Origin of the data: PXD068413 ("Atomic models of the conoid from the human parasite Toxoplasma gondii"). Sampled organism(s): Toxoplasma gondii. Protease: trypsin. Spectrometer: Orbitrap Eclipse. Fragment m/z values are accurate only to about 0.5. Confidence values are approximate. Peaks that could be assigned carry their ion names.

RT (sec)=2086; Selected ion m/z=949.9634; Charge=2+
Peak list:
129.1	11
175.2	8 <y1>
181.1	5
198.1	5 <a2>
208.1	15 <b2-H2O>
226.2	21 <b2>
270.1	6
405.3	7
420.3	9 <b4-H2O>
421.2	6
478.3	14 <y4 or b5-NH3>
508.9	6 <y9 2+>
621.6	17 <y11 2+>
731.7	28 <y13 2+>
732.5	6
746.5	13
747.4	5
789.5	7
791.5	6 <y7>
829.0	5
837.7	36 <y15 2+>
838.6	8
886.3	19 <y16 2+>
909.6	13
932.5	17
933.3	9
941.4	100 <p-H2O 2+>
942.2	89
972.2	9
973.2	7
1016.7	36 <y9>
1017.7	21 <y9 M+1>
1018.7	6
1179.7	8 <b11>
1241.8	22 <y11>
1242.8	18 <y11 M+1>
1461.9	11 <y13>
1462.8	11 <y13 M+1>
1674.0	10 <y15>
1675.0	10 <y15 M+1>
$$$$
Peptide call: QPPN[+0.9840]GYPKPQALESSER 98%
Calculated monoisotopic mass: 1897.9170 Da | Bonds covered: 8 of 16 | Protein match: Sjogren's syndrome/scleroderma autoantigen 1 (Autoantigen p27) protein (TGME49_212260, S8GEK6) | Position in protein: 248-264 | Organism: Toxoplasma gondii